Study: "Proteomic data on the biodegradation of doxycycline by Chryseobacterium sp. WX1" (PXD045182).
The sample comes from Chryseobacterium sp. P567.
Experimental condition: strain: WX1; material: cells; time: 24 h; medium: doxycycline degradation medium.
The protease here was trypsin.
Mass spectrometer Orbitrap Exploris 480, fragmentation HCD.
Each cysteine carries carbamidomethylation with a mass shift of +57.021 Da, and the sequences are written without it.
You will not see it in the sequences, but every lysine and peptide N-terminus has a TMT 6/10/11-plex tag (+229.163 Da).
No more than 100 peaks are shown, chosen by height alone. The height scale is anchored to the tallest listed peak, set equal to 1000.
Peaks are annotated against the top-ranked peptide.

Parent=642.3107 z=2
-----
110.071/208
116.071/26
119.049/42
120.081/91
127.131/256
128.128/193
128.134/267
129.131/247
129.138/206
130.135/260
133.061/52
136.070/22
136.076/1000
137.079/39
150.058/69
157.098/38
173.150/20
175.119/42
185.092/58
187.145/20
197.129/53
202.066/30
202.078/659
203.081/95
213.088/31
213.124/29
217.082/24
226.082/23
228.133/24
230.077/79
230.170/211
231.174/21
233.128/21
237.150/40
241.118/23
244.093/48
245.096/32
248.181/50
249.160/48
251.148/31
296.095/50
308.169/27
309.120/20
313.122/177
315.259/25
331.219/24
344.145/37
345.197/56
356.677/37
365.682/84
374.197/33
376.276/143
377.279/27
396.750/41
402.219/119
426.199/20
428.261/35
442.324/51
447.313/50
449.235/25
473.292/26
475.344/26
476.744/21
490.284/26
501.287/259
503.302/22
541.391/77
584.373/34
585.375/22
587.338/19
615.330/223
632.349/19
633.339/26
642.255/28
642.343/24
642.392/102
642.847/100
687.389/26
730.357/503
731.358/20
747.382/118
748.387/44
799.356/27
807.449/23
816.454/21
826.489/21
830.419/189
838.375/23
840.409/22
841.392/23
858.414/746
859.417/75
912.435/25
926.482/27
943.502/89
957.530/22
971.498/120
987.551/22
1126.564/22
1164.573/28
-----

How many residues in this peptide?
Peptide length = 9 residues.

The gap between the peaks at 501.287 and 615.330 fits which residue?
A residue mass of 114.043, that of asparagine (N), matches the observed gap of 114.043.

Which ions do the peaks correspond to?
150.058 y1 +M, 313.122 y2 +Y, 345.197 b1 +D, 402.219 b2 +G, 501.287 b3 +V, 615.330 b4 +N, 730.357 b5 +D, 858.414 b6 +Q, 971.498 b7 +I, 840.409 b6-H2O, 841.392 b6-NH3, 473.292 a3, 587.338 a4, 830.419 a6, 943.502 a7, 157.098 internal GV, 230.077 internal ND, 244.093 internal DQ, 136.076 immonium Y, 230.170 cleaved tag, 127.131 tag reporter, 128.128 tag reporter, 128.134 tag reporter, 129.131 tag reporter, 129.138 tag reporter, 130.135 tag reporter, 137.079 immonium Y M+1, 231.174 cleaved tag M+1, 731.358 b5 M+1, 859.417 b6 M+1

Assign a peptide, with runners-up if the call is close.
DGVNDQIYM, 0.99

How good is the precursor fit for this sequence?
Calculated m/z 642.3106 implies an error of +0.2 ppm.